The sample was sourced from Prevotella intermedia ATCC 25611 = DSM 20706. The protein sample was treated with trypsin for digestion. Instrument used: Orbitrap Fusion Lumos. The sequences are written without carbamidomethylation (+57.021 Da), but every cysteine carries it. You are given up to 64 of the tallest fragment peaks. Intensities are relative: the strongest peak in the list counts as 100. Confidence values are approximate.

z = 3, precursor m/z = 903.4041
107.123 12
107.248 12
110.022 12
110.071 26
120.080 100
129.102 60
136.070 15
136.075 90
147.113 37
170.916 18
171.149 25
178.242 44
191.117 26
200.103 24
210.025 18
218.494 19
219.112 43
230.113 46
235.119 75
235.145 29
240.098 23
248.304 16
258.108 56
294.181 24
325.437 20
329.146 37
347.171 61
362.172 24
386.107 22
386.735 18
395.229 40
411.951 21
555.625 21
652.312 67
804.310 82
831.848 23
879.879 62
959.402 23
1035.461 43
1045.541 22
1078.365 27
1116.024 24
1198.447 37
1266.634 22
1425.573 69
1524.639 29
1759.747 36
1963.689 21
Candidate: EQAQNM(ox)FGM(ox)QLNYDFPPVGNTFK (confidence 0.60)
Precursor neutral mass: 2707.190 Da
Fragment annotation: {"imm F": 120.080, "y1-H2O": 129.102, "imm Y": 136.075, "y1": 147.113, "a2": 230.113, "b2-H2O": 240.098, "b2": 258.108, "y2": 294.181, "b3": 329.146, "y3": 395.229}